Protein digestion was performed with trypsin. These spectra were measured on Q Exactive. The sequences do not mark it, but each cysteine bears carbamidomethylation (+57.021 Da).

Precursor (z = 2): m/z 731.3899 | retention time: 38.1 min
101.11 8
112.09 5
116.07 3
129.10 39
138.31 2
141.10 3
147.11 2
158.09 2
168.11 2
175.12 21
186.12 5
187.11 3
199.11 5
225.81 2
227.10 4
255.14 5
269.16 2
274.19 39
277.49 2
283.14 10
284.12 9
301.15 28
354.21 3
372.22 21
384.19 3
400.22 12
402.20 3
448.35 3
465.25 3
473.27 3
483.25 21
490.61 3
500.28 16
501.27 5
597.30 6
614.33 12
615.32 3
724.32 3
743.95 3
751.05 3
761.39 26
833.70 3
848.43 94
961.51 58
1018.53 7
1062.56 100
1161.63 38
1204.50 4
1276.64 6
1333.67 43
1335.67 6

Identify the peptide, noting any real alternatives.
KGDVTISFNPEVR (confidence 99%)

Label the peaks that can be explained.
y9	1062.56
y7	848.43
y8	961.51
y12	1333.67
y2	274.19
y10	1161.63
b3	301.15
y6	761.39
y1	175.12
b5-H2O	483.25
a4	372.22
y4	500.28
y5	614.33
b4	400.22
b3-H2O	283.14
b3-NH3	284.12
a1	101.11
y5-NH3	597.30
b2	186.12
immonium R-NH3	112.09
int PE-CO	199.11
b5	501.27
int PE	227.10
a5	473.27
b2-H2O	168.11
y1-NH3	158.09

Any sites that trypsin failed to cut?
Missed cleavages: 1; C-terminal to K1.

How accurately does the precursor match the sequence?
Referenced to the computed m/z of 731.3884, the error is +2.0 ppm.

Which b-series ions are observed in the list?
b2, b3, b4 and b5.

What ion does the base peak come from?
Identity of m/z 1062.56: y9 - the last 9 residues (TISFNPEVR), charge 1+.